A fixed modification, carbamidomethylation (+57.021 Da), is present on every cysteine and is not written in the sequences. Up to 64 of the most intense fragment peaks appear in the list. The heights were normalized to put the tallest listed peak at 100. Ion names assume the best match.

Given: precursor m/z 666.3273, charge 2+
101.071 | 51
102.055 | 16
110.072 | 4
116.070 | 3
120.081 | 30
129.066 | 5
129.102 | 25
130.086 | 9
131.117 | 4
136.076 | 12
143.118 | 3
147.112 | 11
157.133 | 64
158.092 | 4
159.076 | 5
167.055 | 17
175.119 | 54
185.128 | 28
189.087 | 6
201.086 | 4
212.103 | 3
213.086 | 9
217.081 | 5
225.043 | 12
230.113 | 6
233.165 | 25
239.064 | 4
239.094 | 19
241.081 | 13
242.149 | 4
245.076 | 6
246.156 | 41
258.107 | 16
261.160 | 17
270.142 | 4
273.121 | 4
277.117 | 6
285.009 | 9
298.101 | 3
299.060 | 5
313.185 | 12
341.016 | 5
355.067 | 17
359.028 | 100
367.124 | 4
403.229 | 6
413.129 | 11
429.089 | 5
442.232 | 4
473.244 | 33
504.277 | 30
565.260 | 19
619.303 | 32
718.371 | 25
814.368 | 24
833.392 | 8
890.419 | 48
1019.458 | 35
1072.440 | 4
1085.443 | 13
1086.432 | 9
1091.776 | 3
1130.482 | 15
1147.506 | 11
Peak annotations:
- y1, 175.119
- y3, 403.229
- y4, 504.277
- y5, 619.303
- y6, 718.371
- y7, 833.392
- y8, 890.419
- y9, 1019.458
- y10, 1147.506
- b2, 185.128
- b3, 313.185
- b4, 442.232
- y1-NH3, 158.092
- y2-NH3, 273.121
- y10-NH3, 1130.482
- y10-H2O 2+, 565.260
- a2, 157.133
- imm(Q), 101.071
- imm(E), 102.055
Sequence: ALQEGDVDTLDR (prob. 0.99)
PTMs: none | Chemical formula: C54H90N16O23 | Monoisotopic mass: 1330.6365 Da | Matched intensity: 45% | Bonds covered: 9 of 11

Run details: Sample: Homo sapiens. Sample details: run type: fraction series; material: post-mortem brain tissue; clinical group: dementia; fraction: ERLIC fraction 15. Acquired with HCD fragmentation.